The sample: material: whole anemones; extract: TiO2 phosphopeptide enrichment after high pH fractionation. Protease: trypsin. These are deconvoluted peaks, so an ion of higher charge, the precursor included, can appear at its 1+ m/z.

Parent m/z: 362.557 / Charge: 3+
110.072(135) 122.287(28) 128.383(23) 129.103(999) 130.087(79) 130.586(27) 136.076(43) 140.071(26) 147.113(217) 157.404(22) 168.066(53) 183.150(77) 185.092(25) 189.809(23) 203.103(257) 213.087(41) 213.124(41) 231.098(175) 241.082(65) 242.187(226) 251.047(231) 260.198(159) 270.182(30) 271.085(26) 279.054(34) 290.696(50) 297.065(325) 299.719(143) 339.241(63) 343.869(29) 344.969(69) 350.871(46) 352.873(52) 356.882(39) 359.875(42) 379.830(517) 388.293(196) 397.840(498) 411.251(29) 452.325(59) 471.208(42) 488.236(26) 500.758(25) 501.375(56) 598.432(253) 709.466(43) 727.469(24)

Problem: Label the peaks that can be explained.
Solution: y_1 +K = 147.113, y_2 +L = 260.198, y_3 +K = 388.293, y_4 +L = 501.375, y_5 +P = 598.432, y_5++ = 299.719, y_6 +E = 727.469, b_4 = 488.236, y_1-H2O = 129.103, y_1-NH3 = 130.087, y_2-H2O = 242.187, y_6-H2O = 709.466, b_2-NH3 = 213.124, b_4-NH3 = 471.208, parent-NH3+++ = 356.882, PLK internal = 339.241, PLKL internal = 452.325

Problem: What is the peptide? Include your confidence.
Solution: KTEEPLKLK
Match confidence: 0.99

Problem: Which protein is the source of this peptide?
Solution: Calponin-homology (CH) domain-containing protein (A0A913WYH0), residues 2501 to 2509.